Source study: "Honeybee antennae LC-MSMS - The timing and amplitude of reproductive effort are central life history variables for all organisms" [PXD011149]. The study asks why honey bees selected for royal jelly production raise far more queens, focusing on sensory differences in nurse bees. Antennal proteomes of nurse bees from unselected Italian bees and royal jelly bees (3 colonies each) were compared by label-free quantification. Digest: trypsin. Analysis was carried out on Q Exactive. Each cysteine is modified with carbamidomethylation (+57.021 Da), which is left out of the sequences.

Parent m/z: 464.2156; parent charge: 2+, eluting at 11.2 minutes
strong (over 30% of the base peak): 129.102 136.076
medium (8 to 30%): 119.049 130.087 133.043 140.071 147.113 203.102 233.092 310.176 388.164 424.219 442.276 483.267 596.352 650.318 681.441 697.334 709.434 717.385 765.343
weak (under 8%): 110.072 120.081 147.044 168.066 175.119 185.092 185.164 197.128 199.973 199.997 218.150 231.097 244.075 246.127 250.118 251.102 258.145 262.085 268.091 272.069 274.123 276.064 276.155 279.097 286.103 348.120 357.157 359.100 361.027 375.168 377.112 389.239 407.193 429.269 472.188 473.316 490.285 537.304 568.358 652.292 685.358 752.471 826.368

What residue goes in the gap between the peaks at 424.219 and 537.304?
The residue mass of leucine or isoleucine (L/I) is 113.084, which matches the gap of 113.085.

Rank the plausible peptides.
TECLNYK - 0.99

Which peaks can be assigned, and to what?
129.102 y1-H2O, 130.087 y1-NH3, 133.043 Imm-C(cam), 136.076 Imm-Y, 147.113 y1, 203.102 a2, 231.097 b2, 310.176 y2, 388.164 CLN internal, 407.193 y3-NH3, 424.219 y3, 537.304 y4, 697.334 y5